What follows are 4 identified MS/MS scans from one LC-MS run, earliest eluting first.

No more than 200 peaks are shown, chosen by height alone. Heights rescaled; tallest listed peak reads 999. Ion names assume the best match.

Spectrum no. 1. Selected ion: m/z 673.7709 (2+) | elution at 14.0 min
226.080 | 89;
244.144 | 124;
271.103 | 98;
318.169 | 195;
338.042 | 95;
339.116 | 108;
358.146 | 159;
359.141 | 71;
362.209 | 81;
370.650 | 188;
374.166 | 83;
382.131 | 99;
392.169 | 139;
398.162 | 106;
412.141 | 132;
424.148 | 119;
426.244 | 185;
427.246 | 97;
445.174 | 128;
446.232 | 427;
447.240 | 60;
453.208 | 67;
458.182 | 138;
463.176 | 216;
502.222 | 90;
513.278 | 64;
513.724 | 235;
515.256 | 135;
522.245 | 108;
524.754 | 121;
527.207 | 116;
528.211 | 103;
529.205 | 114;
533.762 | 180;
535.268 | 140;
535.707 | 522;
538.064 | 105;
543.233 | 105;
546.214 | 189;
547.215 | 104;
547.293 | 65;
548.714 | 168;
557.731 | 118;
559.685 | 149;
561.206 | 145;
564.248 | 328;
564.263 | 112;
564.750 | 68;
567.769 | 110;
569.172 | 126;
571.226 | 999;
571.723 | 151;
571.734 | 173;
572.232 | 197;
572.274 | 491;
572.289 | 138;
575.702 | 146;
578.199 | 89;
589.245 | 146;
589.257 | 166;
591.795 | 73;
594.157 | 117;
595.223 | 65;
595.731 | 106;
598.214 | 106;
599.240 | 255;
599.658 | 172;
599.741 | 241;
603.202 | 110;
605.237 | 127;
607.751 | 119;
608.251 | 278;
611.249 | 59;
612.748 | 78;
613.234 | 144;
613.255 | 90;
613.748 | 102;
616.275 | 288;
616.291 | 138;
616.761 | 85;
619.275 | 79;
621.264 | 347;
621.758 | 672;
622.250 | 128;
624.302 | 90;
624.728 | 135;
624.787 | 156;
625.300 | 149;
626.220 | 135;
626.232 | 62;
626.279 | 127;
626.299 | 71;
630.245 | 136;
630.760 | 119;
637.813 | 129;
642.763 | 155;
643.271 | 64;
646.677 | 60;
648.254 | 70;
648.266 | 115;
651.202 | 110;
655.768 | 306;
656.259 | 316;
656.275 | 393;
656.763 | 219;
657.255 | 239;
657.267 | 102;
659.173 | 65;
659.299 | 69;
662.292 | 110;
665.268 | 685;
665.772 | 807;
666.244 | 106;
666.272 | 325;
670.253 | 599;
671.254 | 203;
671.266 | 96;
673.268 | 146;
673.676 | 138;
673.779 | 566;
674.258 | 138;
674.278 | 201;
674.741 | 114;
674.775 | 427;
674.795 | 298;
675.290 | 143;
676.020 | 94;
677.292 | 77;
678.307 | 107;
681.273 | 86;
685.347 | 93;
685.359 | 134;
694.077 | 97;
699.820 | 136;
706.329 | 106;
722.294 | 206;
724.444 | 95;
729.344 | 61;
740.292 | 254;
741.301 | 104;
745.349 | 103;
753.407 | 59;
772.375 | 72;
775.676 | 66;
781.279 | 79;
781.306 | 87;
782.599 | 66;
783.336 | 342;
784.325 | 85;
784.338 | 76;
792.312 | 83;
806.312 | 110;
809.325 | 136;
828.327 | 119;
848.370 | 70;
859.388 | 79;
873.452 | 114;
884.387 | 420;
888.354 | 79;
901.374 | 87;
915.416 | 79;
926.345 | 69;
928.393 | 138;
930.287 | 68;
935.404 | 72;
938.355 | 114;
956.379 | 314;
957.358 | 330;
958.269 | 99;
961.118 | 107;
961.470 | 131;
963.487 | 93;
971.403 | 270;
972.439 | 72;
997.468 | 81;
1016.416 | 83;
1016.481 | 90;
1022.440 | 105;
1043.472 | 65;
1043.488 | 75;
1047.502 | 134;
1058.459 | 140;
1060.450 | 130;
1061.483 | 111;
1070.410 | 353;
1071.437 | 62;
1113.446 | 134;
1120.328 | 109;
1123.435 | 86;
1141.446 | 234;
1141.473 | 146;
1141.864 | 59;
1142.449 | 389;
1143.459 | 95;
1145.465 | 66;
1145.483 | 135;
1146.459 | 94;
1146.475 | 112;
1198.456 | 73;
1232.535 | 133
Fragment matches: {"244.144": "y2-H2O", "271.103": "b3-H2O", "392.169": "y7++", "445.174": "b5-H2O", "446.232": "y4", "463.176": "b5", "515.256": "y5-H3PO4", "546.214": "b6-H2O", "547.215": "b6-H2O isotope", "564.248": "y11-H2O++", "564.750": "y11-H2O++ isotope", "567.769": "y12-H3PO4++", "572.274": "y6-H3PO4", "595.223": "y5-H2O", "607.751": "y12-H2O++", "608.251": "y12-NH3++", "613.234": "y5", "616.761": "y12++", "624.787": "precursor-H3PO4++", "659.299": "b7-H2O", "665.268": "precursor-NH3++", "665.772": "precursor-NH3++ isotope", "666.272": "precursor-NH3++ 2nd isotope", "670.253": "y6", "671.254": "y6 isotope", "673.779": "precursor++", "674.278": "precursor++ isotope", "685.359": "y7-H3PO4", "783.336": "y7", "784.338": "y7 isotope", "873.452": "y9-H3PO4", "884.387": "y8", "971.403": "y9", "1047.502": "y11-H3PO4", "1058.459": "y10", "1145.483": "y11", "1232.535": "y12"}
Matches:
* NSSSSTIGS(+79.97)PSSR (90%)
Explained intensity: 28%; From protein: Intermembrane lipid transfer protein VPS13D (VPS13D, Q5THJ4); Residues: 3002-3014; Residues whose order the peaks leave open: P10-R13

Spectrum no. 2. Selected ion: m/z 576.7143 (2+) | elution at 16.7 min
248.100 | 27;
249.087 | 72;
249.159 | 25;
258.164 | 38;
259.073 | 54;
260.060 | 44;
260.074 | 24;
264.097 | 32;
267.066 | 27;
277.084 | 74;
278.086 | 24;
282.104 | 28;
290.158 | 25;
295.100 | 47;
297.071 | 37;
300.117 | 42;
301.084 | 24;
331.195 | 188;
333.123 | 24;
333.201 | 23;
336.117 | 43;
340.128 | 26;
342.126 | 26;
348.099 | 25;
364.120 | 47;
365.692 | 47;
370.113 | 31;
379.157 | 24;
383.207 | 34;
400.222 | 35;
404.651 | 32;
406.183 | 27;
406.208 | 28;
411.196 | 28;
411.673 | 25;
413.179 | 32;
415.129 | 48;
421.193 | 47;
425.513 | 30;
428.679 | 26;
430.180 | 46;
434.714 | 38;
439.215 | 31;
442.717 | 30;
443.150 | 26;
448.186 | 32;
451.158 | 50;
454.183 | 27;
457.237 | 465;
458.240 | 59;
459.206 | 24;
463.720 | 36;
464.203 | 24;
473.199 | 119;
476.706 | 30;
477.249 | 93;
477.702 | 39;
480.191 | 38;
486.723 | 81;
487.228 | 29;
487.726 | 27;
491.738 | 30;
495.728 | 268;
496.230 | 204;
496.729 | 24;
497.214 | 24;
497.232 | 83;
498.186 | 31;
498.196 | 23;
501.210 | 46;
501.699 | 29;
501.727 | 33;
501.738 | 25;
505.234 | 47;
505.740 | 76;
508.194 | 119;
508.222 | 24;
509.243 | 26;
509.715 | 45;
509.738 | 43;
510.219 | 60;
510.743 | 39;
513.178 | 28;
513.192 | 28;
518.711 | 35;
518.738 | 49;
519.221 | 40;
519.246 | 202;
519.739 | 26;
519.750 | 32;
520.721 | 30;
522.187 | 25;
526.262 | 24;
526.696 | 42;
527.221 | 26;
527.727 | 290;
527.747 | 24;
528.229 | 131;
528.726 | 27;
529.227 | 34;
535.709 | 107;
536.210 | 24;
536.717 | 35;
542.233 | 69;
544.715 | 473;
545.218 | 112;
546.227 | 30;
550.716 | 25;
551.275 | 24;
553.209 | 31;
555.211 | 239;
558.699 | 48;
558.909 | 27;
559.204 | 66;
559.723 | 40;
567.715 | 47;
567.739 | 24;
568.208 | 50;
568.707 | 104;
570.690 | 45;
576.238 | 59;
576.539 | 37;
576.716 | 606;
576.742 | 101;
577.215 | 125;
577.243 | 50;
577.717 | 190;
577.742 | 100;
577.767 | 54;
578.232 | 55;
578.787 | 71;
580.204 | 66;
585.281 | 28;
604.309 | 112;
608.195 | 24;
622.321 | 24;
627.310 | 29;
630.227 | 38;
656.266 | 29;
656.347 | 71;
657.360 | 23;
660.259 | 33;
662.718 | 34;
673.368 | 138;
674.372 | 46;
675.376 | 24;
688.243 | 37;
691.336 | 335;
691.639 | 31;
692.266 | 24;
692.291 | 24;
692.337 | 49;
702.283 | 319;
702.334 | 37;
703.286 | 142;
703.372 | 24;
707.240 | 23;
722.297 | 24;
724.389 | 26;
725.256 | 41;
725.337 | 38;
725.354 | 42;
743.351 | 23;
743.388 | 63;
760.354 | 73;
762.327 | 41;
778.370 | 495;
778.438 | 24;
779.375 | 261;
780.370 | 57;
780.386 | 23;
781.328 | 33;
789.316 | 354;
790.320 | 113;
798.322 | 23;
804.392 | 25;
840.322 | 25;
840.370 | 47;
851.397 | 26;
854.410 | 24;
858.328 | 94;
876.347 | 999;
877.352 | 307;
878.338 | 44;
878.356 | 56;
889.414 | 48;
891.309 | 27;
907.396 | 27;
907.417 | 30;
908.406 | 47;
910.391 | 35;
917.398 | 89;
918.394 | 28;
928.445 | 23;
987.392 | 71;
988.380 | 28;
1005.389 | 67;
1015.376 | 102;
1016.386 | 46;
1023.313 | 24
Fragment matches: {"249.087": "a2", "259.073": "b2-H2O", "277.084": "b2", "278.086": "b2 isotope", "300.117": "b3-CH4SO", "331.195": "y3", "336.117": "a3", "364.120": "b3", "379.157": "internal SSFG", "400.222": "y4-H3PO4", "457.237": "y5-H3PO4", "458.240": "y5-H3PO4 isotope", "480.191": "y4-H2O", "498.196": "y4", "527.727": "precursor-H3PO4++", "528.229": "precursor-H3PO4++ isotope", "528.726": "precursor-H3PO4++ 2nd isotope", "529.227": "precursor-H3PO4++ 3rd isotope", "544.715": "precursor-CH4SO++", "545.218": "precursor-CH4SO++ isotope", "555.211": "y5", "567.715": "precursor-H2O++", "568.208": "precursor-NH3++", "576.716": "precursor++", "577.215": "precursor++ isotope", "580.204": "b5-H2O", "604.309": "y6-H3PO4", "691.336": "y7-H3PO4", "702.283": "y6", "703.286": "y6 isotope", "778.370": "y8-H3PO4", "779.375": "y8-H3PO4 isotope", "789.316": "y7", "790.320": "y7 isotope", "858.328": "y8-H2O", "876.347": "y8", "877.352": "y8 isotope", "878.356": "y8 2nd isotope", "907.417": "y9-H3PO4", "987.392": "y9-H2O", "1005.389": "y9"}
Matches:
* M(+15.99)ESSFGS(+79.97)PSK (98%)
Explained intensity: 50%; From protein: Activating transcription factor 7-interacting protein 1 (ATF7IP, Q6VMQ6); Residues: 471-480; Residues whose order the peaks leave open: P8-K10

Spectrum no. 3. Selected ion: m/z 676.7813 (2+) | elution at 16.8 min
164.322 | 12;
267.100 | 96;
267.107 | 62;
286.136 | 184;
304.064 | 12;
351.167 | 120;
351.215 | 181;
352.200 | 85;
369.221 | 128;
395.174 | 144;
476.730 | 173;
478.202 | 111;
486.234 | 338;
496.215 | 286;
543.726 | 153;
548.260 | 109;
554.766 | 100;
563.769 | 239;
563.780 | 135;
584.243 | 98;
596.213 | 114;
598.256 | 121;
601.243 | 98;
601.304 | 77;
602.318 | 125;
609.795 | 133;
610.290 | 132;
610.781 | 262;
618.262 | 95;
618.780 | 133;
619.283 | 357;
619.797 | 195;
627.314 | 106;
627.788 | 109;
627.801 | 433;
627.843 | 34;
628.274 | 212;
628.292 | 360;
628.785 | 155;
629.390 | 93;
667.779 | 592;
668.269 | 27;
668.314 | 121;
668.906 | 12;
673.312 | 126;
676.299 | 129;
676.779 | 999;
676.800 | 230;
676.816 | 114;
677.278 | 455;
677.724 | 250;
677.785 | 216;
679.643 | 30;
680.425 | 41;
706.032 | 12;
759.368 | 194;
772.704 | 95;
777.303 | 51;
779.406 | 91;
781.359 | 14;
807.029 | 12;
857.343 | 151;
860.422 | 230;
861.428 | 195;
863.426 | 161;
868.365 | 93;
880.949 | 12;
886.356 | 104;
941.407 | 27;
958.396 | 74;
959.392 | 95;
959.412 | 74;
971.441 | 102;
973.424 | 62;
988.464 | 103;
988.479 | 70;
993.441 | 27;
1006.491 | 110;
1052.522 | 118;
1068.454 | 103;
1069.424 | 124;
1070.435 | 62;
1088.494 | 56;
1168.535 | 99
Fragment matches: {"267.107": "b2", "352.200": "y3-NH3", "369.221": "y3", "395.174": "b3", "478.202": "b4-H2O", "496.215": "b4", "543.726": "y9++", "601.304": "y5-H3PO4", "627.801": "precursor-H3PO4++", "667.779": "precursor-H2O++", "668.269": "precursor-NH3++", "676.779": "precursor++", "677.278": "precursor++ isotope", "677.785": "precursor++ 2nd isotope", "759.368": "y7-H3PO4", "857.343": "y7", "860.422": "y8-H3PO4", "861.428": "y8-H3PO4 isotope", "886.356": "b8-H3PO4", "958.396": "y8", "988.479": "y9-H3PO4", "1068.454": "y9-H2O", "1069.424": "y9-NH3", "1070.435": "y9-NH3 isotope"}
Matches:
* EHQTSAYS(+79.97)PPR (95%)
Explained intensity: 42%; From protein: Abscission/NoCut checkpoint regulator (ZFYVE19, Q96K21); Residues: 456-466; Residues whose order the peaks leave open: E1-H2, S5-S8, P9-R11

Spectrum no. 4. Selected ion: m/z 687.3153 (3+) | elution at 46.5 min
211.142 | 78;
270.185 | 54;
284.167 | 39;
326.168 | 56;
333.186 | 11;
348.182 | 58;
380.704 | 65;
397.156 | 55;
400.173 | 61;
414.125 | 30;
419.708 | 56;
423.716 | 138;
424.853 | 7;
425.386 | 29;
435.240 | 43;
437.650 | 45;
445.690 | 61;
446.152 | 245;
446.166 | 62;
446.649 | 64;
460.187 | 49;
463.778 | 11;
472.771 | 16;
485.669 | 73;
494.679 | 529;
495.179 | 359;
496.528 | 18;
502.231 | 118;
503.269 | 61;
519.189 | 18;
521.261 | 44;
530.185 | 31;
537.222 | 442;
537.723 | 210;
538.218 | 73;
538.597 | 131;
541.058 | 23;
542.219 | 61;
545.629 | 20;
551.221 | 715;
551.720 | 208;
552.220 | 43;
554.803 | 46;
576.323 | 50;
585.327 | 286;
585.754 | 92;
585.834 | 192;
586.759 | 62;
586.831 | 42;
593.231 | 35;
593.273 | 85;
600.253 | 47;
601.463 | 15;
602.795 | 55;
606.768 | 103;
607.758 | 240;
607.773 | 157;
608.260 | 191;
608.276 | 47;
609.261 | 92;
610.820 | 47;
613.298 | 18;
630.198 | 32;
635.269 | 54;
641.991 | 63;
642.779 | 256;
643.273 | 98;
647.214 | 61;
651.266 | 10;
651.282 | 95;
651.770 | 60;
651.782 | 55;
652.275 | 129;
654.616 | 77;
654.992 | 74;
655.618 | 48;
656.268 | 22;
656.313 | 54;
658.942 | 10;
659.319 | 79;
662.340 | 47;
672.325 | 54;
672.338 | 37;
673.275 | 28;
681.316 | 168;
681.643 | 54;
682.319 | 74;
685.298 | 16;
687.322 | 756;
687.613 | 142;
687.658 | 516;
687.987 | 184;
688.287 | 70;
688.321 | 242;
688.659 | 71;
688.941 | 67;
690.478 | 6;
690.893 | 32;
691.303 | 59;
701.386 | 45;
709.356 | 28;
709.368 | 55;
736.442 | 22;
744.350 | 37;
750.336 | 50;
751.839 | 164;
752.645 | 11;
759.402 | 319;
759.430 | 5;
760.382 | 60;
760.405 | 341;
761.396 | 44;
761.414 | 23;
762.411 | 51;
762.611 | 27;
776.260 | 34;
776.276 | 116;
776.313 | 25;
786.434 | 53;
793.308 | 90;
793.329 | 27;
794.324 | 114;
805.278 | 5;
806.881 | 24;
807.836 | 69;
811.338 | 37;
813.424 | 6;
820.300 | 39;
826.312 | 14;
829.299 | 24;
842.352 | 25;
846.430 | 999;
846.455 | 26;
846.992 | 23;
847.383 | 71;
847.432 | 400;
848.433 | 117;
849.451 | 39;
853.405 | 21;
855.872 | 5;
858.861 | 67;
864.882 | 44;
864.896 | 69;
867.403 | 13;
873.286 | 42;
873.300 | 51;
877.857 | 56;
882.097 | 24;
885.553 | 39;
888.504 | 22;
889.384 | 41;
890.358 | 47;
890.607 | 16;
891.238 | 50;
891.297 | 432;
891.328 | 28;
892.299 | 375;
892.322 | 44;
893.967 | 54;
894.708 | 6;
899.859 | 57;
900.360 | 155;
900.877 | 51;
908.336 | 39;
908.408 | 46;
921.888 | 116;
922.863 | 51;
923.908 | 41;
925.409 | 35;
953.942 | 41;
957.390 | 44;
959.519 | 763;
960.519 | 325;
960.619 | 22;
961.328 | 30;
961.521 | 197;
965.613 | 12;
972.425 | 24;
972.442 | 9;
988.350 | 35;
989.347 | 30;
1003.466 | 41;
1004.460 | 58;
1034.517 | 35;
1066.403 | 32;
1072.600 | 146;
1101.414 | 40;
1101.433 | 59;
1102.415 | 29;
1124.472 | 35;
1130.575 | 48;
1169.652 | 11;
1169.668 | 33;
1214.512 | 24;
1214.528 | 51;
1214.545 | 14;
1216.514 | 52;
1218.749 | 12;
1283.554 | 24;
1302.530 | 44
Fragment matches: {"211.142": "internal PL", "326.168": "internal DPL", "333.186": "y2", "423.716": "y7++", "445.690": "b8-H3PO4++", "446.152": "b7++", "446.649": "b7++ isotope", "485.669": "b8-H2O++", "494.679": "b8++", "495.179": "b8++ isotope", "502.231": "b9-H3PO4++", "542.219": "b9-H2O++", "551.221": "b9++", "551.720": "b9++ isotope", "552.220": "b9++ 2nd isotope", "576.323": "y10-H2O++", "585.327": "y10++", "585.834": "y10++ isotope", "607.758": "b10++", "608.260": "b10++ isotope", "613.298": "internal PVETW", "630.198": "b5-NH3", "651.282": "b11++", "651.782": "b11++ isotope", "662.340": "y5", "681.316": "precursor-H2O+++", "687.322": "precursor+++", "687.658": "precursor+++ isotope", "687.987": "precursor+++ 2nd isotope", "688.321": "precursor+++ 3rd isotope", "691.303": "b12-NH3++", "759.402": "y6", "776.276": "b6", "793.308": "b7-H3PO4", "846.430": "y7", "855.872": "b15-NH3++", "873.286": "b7-H2O", "890.358": "b8-H3PO4", "891.297": "b7", "892.299": "b7 isotope", "959.519": "y8", "960.519": "y8 isotope", "961.521": "y8 2nd isotope", "988.350": "b8", "989.347": "b8 isotope", "1003.466": "b9-H3PO4", "1072.600": "y9", "1101.433": "b9", "1169.652": "y10", "1214.528": "b10", "1283.554": "b11-H2O"}
Matches:
* HRGS(+79.97)EEDPLLSPVETWK (90%)
Explained intensity: 54%; From protein: Rho GTPase-activating protein 5 (ARHGAP5, Q13017); Residues: 1192-1208; Residues whose order the peaks leave open: H1-E6, V13-T15, W16-K17

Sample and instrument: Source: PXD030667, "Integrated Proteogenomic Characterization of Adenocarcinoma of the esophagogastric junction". Sample source (organism): Homo sapiens. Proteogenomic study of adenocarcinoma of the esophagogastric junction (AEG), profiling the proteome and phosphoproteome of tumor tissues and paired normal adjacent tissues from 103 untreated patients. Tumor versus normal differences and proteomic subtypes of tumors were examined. Protease used: trypsin. What were the spectra measured on? autoflex.